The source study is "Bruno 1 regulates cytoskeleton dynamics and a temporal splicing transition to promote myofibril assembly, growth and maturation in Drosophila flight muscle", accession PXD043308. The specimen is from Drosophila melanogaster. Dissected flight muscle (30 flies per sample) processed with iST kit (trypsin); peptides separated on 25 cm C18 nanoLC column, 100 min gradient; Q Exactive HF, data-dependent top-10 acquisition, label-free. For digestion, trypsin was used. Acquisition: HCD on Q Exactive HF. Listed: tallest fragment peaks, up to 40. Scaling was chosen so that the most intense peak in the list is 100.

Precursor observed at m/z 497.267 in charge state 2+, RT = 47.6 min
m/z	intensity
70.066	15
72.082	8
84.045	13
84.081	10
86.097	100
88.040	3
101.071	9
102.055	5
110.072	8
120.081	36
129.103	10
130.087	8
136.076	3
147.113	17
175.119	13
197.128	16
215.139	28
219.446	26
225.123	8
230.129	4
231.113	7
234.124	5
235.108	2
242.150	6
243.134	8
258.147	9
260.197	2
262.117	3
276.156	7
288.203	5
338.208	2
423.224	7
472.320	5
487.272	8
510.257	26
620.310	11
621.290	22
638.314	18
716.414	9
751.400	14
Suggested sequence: ELIQSFEK
Assignment confidence: 99%
Modified residues: none
Chemical formula: C45H72N10O15
Theoretical neutral mass: 992.5179 Da
Explained intensity: 73%
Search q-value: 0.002
Identified fragments: 84.045 [immonium E-H2O] | 84.081 [immonium K-NH3] | 86.097 [immonium L/I] | 101.071 [immonium Q] | 102.055 [a1+] | 120.081 [immonium F] | 129.103 [y1-H2O+] | 130.087 [y1-NH3+] | 147.113 [y1+] | 215.139 [a2+] | 225.123 [b2-H2O+] | 235.108 [internal SF] | 242.150 [internal IQ] | 243.134 [b2+] | 258.147 [y2-H2O+] | 276.156 [y2+] | 338.208 [b3-H2O+] | 423.224 [y3+] | 510.257 [y4+] | 620.310 [y5-H2O+] | 621.290 [y5-NH3+] | 638.314 [y5+] | 751.400 [y6+]